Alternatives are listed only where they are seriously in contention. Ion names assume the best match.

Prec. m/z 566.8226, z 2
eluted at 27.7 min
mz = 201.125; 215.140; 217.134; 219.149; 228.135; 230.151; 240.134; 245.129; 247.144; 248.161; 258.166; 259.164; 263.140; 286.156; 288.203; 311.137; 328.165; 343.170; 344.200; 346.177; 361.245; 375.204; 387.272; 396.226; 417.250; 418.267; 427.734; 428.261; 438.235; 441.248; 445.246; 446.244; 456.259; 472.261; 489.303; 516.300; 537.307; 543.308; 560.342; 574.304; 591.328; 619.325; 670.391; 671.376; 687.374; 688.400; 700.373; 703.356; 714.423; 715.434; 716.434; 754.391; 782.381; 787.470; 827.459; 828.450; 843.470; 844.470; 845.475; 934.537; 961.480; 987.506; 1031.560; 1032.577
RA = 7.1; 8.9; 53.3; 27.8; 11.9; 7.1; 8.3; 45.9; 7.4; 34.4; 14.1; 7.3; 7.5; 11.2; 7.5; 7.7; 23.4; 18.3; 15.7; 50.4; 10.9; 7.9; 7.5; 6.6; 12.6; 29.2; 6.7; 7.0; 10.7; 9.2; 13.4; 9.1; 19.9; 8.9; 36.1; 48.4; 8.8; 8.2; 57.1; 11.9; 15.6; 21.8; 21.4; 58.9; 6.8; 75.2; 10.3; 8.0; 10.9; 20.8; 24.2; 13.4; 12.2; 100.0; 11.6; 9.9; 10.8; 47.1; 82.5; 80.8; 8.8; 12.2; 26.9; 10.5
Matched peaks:
248.161 → y2 +TK
361.245 → y3 +L
418.267 → y4 +G
489.303 → y5 +A
560.342 → y6 +A
688.400 → y7 +Q
787.470 → y8 +V
934.537 → y9 +F
516.300 → y10++ +P
346.177 → b3 +TPF
445.246 → b4 +V
230.151 → y2-H2O
670.391 → y7-H2O
671.376 → y7-NH3
328.165 → b3-H2O
754.391 → b8-H2O
417.250 → a4
215.140 → int. LT
217.134 → int. PF-CO
219.149 → int. FV-CO
228.135 → int. VQ
245.129 → int. PF
247.144 → int. FV
344.200 → int. PFV
375.204 → int. FVQ
446.244 → int. FVQA
Suggested sequence: TPFVQAAGLTK [0.99]
Mods: none; Elemental formula: C52H85N13O15; Calculated mass: 1131.6288 Da; Mass error: +1.6 ppm; Explained intensity: 61%; Bond coverage: 9 of 10; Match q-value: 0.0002; Taxon: Galleria mellonella; Observed mass: 1131.631 Da; Residues the ladder does not order: T10-K11

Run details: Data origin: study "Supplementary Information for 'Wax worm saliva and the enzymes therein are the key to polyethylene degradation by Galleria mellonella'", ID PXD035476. Source organism: Galleria mellonella. The sample: material: saliva; time: larva; medium: beeswax. Digestion of the proteins employed trypsin. What were the spectra measured on? Q Exactive HF.